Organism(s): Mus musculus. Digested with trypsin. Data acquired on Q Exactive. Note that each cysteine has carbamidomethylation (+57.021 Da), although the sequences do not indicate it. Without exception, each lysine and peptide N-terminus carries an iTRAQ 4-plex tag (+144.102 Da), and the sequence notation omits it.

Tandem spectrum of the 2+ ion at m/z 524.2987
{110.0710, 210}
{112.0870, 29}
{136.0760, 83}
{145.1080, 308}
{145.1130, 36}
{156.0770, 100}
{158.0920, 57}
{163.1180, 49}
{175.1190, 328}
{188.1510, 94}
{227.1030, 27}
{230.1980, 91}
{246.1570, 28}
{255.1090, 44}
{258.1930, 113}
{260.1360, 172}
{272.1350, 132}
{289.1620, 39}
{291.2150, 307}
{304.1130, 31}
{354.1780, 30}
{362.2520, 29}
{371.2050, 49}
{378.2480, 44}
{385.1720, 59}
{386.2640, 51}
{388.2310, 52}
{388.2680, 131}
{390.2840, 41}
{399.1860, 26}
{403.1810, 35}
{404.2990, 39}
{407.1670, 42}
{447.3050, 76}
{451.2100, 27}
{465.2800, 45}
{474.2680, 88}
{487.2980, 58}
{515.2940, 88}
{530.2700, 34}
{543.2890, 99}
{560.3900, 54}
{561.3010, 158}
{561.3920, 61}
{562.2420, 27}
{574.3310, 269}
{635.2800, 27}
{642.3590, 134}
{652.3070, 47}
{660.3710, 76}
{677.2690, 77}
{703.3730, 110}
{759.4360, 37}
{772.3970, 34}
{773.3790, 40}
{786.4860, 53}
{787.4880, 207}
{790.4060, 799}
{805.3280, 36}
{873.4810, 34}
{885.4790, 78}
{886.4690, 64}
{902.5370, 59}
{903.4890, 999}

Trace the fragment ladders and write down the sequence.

The precursor, m/z 524.2987 with charge state 2+, has neutral mass 1046.583 Da.

From a start of water plus a proton (19.018), the y ions read from the C-terminal end:
y1 175.1190: +156.1012 = R
y2 289.1620: +114.0430 = N
y3 388.2310: +99.0690 = V
y4 487.2980: +99.0670 = V
y5 574.3310: +87.0330 = S
y6 703.3730: +129.0420 = E
y7 790.4060: +87.0330 = S
Step from the final y ion to the whole peptide (MH+): 257.18 = L/I with the terminal +144.10

b ions read from the N-terminal end; the starting point is a proton (1.007):
b1 258.1930: +257.1857 = L/I with the terminal +144.10
b3 474.2680: +216.0750 = perhaps D + T, or E + S (order unknown)
b4 561.3010: +87.0330 = S
b5 660.3710: +99.0700 = V
b6 759.4360: +99.0650 = V
b7 873.4810: +114.0450 = N
Between the last b ion and the whole peptide (MH+ - H2O): 156.10 = R

Record: peptide LSESVVNR, matched; mass 1046.584 Da, calculated. The ladders do not distinguish L from I.

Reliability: 99%
Peak assignments: 175.1190 -> y1, 289.1620 -> y2, 388.2310 -> y3, 487.2980 -> y4, 574.3310 -> y5, 703.3730 -> y6, 790.4060 -> y7, 258.1930 -> b1, 474.2680 -> b3, 561.3010 -> b4, 660.3710 -> b5, 759.4360 -> b6, 873.4810 -> b7, 158.0920 -> y1-17, 272.1350 -> y2-17, 371.2050 -> y3-17, 772.3970 -> y7-18, 773.3790 -> y7-17, 543.2890 -> b4-18, 642.3590 -> b5-18, 230.1980 -> a1, 515.2940 -> precursor-18^2+, 304.1130 -> int(SES), 403.1810 -> int(SESV), 112.0870 -> imm R-17, 145.1080 -> cleaved tag